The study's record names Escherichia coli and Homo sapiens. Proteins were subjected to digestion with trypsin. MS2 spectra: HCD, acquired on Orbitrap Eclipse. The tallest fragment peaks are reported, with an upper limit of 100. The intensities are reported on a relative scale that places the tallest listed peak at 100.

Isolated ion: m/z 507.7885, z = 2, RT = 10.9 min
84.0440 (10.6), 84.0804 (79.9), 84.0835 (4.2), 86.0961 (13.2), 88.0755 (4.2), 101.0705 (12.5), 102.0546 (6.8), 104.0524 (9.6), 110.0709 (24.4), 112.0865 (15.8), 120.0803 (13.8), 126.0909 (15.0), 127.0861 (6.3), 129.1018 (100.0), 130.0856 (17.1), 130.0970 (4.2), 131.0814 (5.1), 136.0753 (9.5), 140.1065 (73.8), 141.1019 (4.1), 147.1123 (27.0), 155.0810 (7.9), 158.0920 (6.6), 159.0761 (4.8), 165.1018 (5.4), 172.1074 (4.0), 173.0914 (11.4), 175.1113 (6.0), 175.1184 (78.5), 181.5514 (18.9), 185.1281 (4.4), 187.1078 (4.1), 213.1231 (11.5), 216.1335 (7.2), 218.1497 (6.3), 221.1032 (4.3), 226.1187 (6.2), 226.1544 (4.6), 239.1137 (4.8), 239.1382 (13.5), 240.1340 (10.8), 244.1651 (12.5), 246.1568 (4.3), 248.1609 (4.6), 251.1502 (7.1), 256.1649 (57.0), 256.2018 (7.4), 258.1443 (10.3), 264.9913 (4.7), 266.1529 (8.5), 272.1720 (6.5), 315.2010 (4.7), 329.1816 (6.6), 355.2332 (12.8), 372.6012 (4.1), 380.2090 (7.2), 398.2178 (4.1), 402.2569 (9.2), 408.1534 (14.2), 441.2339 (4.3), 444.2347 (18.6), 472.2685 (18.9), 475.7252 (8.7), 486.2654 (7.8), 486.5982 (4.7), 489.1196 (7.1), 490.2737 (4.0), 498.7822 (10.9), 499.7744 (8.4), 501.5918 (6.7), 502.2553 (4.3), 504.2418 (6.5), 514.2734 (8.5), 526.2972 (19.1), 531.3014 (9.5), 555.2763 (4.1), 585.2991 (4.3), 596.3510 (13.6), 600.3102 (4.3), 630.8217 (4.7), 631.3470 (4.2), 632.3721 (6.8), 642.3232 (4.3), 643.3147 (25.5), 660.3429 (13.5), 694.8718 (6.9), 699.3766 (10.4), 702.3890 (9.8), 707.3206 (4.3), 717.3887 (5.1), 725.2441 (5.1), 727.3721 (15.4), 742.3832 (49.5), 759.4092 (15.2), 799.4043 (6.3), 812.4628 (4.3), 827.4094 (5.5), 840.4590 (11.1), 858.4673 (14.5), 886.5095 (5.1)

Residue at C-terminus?
R (arginine).

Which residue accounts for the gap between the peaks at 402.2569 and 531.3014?
Spacing 129.0445 -> glutamate (E), residue mass 129.0426.

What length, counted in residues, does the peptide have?
It contains 8 residues.

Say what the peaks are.
y1 at 175.1184; y3 at 402.2569; y4 at 531.3014; y4++ at 266.1529; y5 at 660.3429; y6 at 759.4092; y6++ at 380.2090; y7++ at 472.2685; b2 at 256.1649; b3 at 355.2332; b7 at 840.4590; y1-NH3 at 158.0920; y4-NH3 at 514.2734; y5-NH3 at 643.3147; y6-NH3 at 742.3832; b2-NH3 at 239.1382; a7 at 812.4628; prec-H2O++ at 498.7822; imm. E-H2O at 84.0440; imm. E at 102.0546; imm. R-NH3 at 112.0865

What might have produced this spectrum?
{"AK(prop)VEEARR": "90%"}